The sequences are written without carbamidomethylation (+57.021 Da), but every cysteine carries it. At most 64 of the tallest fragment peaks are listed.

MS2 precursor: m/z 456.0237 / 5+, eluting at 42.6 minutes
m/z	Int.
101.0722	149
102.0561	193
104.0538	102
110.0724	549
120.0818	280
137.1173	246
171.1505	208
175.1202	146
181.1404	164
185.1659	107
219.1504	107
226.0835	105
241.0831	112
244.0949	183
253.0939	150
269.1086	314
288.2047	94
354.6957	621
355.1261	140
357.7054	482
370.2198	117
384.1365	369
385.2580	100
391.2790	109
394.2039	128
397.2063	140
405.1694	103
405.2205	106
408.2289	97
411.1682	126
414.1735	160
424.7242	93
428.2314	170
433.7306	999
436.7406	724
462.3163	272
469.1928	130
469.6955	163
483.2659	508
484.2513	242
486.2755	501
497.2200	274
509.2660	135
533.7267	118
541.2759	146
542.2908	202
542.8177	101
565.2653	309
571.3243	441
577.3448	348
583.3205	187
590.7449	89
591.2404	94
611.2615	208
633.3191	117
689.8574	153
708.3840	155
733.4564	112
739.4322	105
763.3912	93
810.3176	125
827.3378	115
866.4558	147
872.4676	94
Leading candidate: MHDLNTDQENLVGTHDAPIR, probability 0.99
Modifications: none; Molecular formula: C94H150N30O34S; Calculated mass: 2275.0651 Da; Precursor error: +7.4 ppm; Matched intensity: 50%; Protein match: Mitotic checkpoint protein BUB3 (BUB3, O43684); Residues: 81-100; Taxon: Homo sapiens; Order not fixed by the main ion series: M1-H2, T6-D7, Q8-L11, D16-A17
Fragment assignments: 175.1202 -> y1, 288.2047 -> y2, 385.2580 -> y3, 571.3243 -> y5, 708.3840 -> y6, 354.6957 -> y6(2+), 405.2205 -> y7(2+), 866.4558 -> y8, 433.7306 -> y8(2+), 483.2659 -> y9(2+), 269.1086 -> b2, 384.1365 -> b3, 497.2200 -> b4, 611.2615 -> b5, 827.3378 -> b7, 414.1735 -> b7(2+), 424.7242 -> y8-18(2+), 810.3176 -> b7-17, 405.1694 -> b7-18(2+), 469.6955 -> b8-17(2+), 590.7449 -> b10-18(2+), 591.2404 -> b10-17(2+), 244.0949 -> int DQ, 253.0939 -> int HD, 411.1682 -> int GTHD, 101.0722 -> imm(Q), 102.0561 -> imm(E), 104.0538 -> imm(M), 110.0724 -> imm(H)

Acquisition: This sample is of Homo sapiens origin. Conditions of this sample: extract: whole proteome; method: triplex SILAC (light/medium/heavy), basic reversed-phase fractionation, Q Exactive; silac mix: light DMSO, medium lenalidomide 1 uM, heavy lenalidomide 10 uM; fraction: 18. Cleaved with trypsin. The experiment used HCD for fragmentation.